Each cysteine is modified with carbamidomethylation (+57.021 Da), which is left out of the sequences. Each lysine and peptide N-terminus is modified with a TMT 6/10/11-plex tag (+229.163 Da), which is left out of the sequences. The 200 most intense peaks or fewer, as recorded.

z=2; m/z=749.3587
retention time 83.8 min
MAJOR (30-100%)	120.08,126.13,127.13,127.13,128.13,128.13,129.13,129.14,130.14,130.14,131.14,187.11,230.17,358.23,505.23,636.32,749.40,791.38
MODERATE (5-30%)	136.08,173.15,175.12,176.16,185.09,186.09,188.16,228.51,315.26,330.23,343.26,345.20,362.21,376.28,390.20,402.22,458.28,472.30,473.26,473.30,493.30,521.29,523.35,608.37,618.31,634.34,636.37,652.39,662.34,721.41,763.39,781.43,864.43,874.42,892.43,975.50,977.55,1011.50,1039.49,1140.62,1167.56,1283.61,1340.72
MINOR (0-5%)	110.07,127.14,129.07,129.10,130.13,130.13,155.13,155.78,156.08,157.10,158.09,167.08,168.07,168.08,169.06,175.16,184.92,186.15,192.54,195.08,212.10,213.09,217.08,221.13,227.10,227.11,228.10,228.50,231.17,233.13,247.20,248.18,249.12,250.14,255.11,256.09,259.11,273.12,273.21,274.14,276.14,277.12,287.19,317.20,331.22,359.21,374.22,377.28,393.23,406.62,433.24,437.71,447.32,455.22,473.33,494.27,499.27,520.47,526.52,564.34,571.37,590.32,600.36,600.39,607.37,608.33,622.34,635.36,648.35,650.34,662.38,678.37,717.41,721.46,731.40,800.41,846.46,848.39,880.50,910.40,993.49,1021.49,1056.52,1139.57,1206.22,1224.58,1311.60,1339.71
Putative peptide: DGPYETFQGSPA
Match confidence: 99%
Chemical formula: C64[13C]4H97N14[15N]O23; Precursor error: +2.8 ppm; Explained intensity: 63%; Bonds covered: 10 of 11; Protein's organism: Saccharomyces cerevisiae
Fragment matches:
- immonium F, 120.08
- tag reporter, 126.13
- tag reporter, 127.13
- tag reporter, 127.13
- tag reporter, 127.14
- tag reporter, 128.13
- tag reporter, 128.13
- tag reporter, 129.13
- tag reporter, 129.14
- tag reporter, 130.13
- tag reporter, 130.13
- tag reporter, 130.14
- tag reporter, 130.14
- tag reporter, 131.14
- immonium Y, 136.08
- y(2), 187.11
- intact tag, 230.17
- intact tag+i, 231.17
- int(QGS-H2O), 255.11
- int(QGS), 273.12
- y(3), 274.14
- a(1), 317.20
- b(1), 345.20
- a(2), 374.22
- b(2), 402.22
- b(3), 499.27
- a(4), 634.34
- b(4), 662.34
- a(5), 763.39
- b(5), 791.38
- a(6), 864.43
- b(6)-H2O, 874.42
- b(6), 892.43
- a(7), 1011.50
- b(7)-H2O, 1021.49
- b(7), 1039.49
- b(8), 1167.56
- b(9), 1224.58
- a(10), 1283.61
- b(10), 1311.60

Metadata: Organism(s): Saccharomyces cerevisiae. Sample details: strain: BY4743 (diploid); material: isolated nuclei. Proteolysis was carried out with trypsin. Source instrument: Q Exactive.